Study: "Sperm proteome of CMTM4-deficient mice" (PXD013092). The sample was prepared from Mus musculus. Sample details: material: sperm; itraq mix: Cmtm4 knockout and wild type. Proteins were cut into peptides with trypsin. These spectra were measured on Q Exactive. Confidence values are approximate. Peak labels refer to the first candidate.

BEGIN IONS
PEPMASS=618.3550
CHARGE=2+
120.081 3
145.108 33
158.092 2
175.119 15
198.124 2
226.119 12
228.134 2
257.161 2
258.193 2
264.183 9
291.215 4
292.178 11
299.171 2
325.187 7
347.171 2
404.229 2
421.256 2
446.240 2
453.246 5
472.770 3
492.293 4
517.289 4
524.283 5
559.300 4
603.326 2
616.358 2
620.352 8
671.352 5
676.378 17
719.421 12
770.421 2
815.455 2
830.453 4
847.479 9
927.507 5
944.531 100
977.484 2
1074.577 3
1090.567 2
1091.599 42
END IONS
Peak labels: 175.119: y1 | 421.256: y3 | 492.293: y4 | 620.352: y5 | 719.421: y6 | 847.479: y7 | 944.531: y8 | 472.770: y8²⁺ | 292.178: b1 | 517.289: b3 | 616.358: b4 | 815.455: b6 | 158.092: y1-NH3 | 257.161: y2-NH3 | 404.229: y3-NH3 | 603.326: y5-NH3 | 830.453: y7-NH3 | 927.507: y8-NH3 | 264.183: a1 | 198.124: internal PQ-CO | 226.119: internal PQ | 228.134: internal QV | 299.171: internal VQA | 325.187: internal PQV | 347.171: internal QAF | 446.240: internal VQAF | 453.246: internal PQVQ | 524.283: internal PQVQA | 671.352: internal PQVQAF | 120.081: immonium F | 145.108: intact tag
Top candidate: (itraq4)-FPQVQAFVR
Match confidence: secure
Chemical formula: C56[13C]3H90N15[15N]O13
Theoretical neutral mass: 1234.6944 Da
Explained intensity: 78%
Source protein: Selenoprotein F (Selenof, Q9ERR7)
Species: Mus musculus
Residues whose order the peaks leave open: F7-V8